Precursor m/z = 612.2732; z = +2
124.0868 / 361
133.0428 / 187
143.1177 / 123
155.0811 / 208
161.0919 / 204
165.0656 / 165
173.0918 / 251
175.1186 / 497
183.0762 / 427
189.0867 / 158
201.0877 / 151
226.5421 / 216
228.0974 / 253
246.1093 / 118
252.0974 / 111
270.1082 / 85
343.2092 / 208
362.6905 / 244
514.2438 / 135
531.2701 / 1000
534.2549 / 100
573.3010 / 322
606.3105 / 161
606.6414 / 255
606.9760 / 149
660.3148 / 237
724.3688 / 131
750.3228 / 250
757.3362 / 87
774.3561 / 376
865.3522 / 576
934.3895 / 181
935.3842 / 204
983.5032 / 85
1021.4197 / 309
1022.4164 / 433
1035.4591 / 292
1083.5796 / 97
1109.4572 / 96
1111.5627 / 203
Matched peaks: 175.1186 y_1; 534.2549 y_4; 750.3228 y_6; 865.3522 y_7; 1035.4591 y_9; 189.0867 b_2; 246.1093 b_3; 228.0974 b_3-H2O; 161.0919 a_2
Possible peptides:
  TSGIDSETEER	very strong, 99%
Modifications: none
Chemical formula: C47H78N14O24
Precursor error: +0.4 ppm
Cleavages seen: 6 of 10
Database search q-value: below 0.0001
Measured neutral mass: 1222.532 Da
Specificity: one end was not made by the enzyme

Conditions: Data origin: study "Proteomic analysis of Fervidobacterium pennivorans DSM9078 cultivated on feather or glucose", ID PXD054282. The sample originates from Fervidobacterium pennivorans DSM 9078. The sample: strain: DSM 9078; genome: CP003260. Proteolysis: trypsin. The data come from Orbitrap Exploris 480.